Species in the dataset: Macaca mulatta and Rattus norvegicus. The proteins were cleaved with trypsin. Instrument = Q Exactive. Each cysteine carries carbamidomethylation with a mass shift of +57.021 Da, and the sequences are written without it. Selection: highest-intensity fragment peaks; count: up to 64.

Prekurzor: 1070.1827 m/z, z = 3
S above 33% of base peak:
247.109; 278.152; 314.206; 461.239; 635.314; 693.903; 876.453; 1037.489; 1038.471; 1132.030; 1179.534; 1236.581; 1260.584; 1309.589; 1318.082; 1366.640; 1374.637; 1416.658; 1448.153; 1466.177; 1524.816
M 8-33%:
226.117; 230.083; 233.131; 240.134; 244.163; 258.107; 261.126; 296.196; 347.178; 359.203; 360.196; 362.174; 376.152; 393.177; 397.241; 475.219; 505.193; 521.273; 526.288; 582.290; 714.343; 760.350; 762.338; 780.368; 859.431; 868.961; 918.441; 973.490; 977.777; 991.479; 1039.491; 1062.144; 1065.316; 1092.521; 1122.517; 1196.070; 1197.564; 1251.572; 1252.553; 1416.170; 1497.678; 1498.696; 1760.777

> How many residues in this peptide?
The peptide is 27 residues long.

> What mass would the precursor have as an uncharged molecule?
3207.526 Da; that is (m/z − 1.00728) times 3.

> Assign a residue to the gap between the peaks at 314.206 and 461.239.
The interval measures 147.033 and matches methionine (M) with oxidation, residue mass 147.035.

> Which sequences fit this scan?
TLVM(+15.99)LDEQGEQLERIEEGMDQINKDMK
ID confidence: good, 90%
Alternatives: none close

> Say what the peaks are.
* 278.152 = y2
* 393.177 = y3
* 521.273 = y4
* 635.314 = y5
* 876.453 = y7
* 991.479 = y8
* 1122.517 = y9
* 1179.534 = y10
* 1132.030 = y19^2
* 1196.070 = y20^2
* 1318.082 = y22^2
* 1374.637 = y23^2
* 1448.153 = y24^2
* 1497.678 = y25^2
* 314.206 = b3
* 461.239 = b4
* 1466.177 = b25^2
* 261.126 = y2-NH3
* 376.152 = y3-NH3
* 859.431 = y7-NH3
* 1251.572 = y21-H2O^2
* 1309.589 = y22-NH3^2
* 296.196 = b3-H2O
* 397.241 = b4-CH4SO
* 247.109 = internal VM(+15.99)
* 258.107 = internal EQ
* 360.196 = internal LVM(+15.99)
* 475.219 = internal VM(+15.99)LD
* 505.193 = internal M(+15.99)LDE